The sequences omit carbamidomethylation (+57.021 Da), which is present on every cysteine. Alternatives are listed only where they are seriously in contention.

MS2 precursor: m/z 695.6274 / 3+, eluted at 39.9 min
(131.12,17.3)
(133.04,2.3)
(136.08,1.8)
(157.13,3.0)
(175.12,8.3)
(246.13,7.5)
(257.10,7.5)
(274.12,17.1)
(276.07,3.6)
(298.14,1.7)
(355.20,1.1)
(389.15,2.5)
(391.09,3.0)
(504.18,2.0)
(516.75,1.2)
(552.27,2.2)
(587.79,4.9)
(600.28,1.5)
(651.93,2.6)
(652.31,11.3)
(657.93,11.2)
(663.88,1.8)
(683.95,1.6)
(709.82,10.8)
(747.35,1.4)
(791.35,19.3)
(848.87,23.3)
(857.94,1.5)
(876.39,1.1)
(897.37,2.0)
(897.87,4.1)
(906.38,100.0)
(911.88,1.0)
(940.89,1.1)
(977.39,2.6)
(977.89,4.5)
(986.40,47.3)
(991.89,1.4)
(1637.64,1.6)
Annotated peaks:
immonium C(cam): 133.04
immonium Y: 136.08
y1: 175.12
a2: 246.13
b2: 274.12
int. CD: 276.07
b3: 389.15
int. CDD: 391.09
b4: 504.18
y7++: 516.75
y8++: 552.27
y9++: 587.79
y4: 600.28
y10++: 652.31
y15+++: 657.93
y11++: 709.82
y5: 747.35
y12++: 791.35
y13++: 848.87
y6: 876.39
y14-H2O++: 897.37
y14-NH3++: 897.87
y14++: 906.38
y15-H2O++: 977.39
y15-NH3++: 977.89
y15++: 986.40
Peptide call: LCDDYDEAAREFYFDR [confident]
Mods: only the fixed ones
Chemical formula: C91H125N23O32S
Monoisotopic mass: 2083.8582 Da
Precursor error: +1.1 ppm
Bond coverage: 13 of 15
Neutral mass: 2083.860 Da
Order not shown by the fragments: Y13-D15

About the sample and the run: Sample conditions: run type: standard. For these spectra the fragmentation method was HCD. The sample consists of synthetic peptides.